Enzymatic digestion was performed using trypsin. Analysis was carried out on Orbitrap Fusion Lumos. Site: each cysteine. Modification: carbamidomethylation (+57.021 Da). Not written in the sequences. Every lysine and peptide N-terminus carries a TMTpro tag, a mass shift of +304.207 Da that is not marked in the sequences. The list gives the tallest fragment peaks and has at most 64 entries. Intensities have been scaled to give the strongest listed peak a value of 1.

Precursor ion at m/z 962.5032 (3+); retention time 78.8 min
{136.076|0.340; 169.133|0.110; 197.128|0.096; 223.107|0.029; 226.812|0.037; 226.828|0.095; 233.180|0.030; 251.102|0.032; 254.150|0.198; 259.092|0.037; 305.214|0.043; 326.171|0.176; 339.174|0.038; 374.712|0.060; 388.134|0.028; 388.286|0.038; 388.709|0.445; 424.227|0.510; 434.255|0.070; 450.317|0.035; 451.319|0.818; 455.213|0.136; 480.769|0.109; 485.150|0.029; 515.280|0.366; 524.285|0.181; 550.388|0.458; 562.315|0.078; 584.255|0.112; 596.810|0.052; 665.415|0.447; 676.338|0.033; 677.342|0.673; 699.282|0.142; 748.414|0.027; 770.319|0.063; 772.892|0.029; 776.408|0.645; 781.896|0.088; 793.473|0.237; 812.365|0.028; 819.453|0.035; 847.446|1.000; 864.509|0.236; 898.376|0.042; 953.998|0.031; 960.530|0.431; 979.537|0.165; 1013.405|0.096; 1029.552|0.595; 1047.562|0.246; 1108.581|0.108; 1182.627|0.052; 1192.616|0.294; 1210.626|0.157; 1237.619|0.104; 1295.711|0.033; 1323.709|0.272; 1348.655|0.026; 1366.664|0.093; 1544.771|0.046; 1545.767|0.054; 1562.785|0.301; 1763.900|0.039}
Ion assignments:
451.319  y1 +K
550.388  y2 +V
665.415  y3 +D
793.473  y4 +Q
864.509  y5 +A
979.537  y6 +D
1108.581  y7 +E
1237.619  y8 +E
1366.664  y9 +E
1562.785  y11 +PV
781.896  y11(2+)
434.255  b1 +E
562.315  b3 +GA
677.342  b4 +D
776.408  b5 +V
847.446  b6 +A
960.530  b7 +I
1047.562  b8 +S
1210.626  b9 +Y
1323.709  b10 +L
1348.655  y9-18
1544.771  y11-18
1545.767  y11-17
772.892  y11-18(2+)
1029.552  b8-18
1192.616  b9-18
748.414  a5
819.453  a6
1182.627  a9
1295.711  a10
169.133  internal-PV-28
197.128  internal-PV
223.107  internal-SY-28
251.102  internal-SY
259.092  internal-EE
326.171  internal-PVE
388.134  internal-EEE
455.213  internal-PVEE
584.255  internal-PVEEE
699.282  internal-PVEEED
136.076  imm(Y)
305.214  tag ion
Top candidate: EGADVAISYLPVEEEDAQDVK
Match confidence: high
Could also be: none found
Mass error: +1.3 ppm; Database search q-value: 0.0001; Neutral mass: 2884.488 Da